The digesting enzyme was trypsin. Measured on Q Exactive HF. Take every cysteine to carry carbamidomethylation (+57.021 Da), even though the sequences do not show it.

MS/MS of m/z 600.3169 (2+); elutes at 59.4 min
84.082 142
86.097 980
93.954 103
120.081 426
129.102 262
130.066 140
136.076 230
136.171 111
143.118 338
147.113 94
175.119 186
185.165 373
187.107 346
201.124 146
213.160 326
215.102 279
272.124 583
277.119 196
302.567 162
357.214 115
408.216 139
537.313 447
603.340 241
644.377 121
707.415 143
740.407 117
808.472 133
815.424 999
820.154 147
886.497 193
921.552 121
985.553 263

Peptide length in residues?
It has 11 residues.

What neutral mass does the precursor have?
1198.619 Da, found by subtracting 1.00728 from the m/z and multiplying the difference by 2.

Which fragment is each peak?
175.12 -> y1 +R, 603.34 -> y5, 815.42 -> y7 +PD, 408.22 -> y7++, 215.10 -> b2 +DV, 272.12 -> b3 +G, 187.11 -> a2, 86.10 -> immonium L/I

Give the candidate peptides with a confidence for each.
DVGIPDSDIIR
Reliability: almost certain

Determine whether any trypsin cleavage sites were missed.
Count: 0.

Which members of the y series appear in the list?
y1, y5 and y7.

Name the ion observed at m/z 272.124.
m/z 272.124 = b3; the first 3 residues (DVG), charge 1+.

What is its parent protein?
Saccharopine dehydrogenase [NAD(+), L-lysine-forming] (ASPBRDRAFT_51745, A0A1L9UWK4), residues 215 to 225.